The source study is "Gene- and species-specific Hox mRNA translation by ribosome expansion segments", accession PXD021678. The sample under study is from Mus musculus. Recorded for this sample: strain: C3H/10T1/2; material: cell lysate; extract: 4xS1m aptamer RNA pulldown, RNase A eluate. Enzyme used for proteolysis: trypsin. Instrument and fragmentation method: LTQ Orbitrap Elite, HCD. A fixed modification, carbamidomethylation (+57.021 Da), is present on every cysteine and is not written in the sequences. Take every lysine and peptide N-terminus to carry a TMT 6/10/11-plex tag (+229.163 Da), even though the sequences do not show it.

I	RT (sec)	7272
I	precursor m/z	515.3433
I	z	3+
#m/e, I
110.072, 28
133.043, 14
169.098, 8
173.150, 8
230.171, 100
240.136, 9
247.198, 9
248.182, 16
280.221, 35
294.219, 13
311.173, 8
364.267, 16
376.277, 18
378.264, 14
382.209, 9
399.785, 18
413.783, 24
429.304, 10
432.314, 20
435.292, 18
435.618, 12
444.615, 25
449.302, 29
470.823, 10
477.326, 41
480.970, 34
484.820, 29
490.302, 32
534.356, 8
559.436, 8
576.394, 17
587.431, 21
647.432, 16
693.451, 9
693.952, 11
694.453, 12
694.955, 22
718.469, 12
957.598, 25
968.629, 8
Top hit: KPAAAAVTK (0.99)
Mods: only the fixed ones
Calculated monoisotopic mass: 1543.0066 Da
Mass error: +1.0 ppm
Protein's organism: Mus musculus
Neutral mass: 1543.008 Da
Order not fixed by the main ion series: P2-A3
Ions assigned: 230.17 is whole tag, 240.14 is int. PAA, 294.22 is b1^2, 311.17 is int. PAAA, 376.28 is y1, 378.26 is b3^2, 382.21 is int. PAAAA, 413.78 is b4^2, 449.30 is b5^2, 477.33 is y2, 484.82 is b6^2, 534.36 is b7^2, 559.44 is a1, 576.39 is y3, 587.43 is b1, 647.43 is y4, 718.47 is y5, 957.60 is y8, 968.63 is b6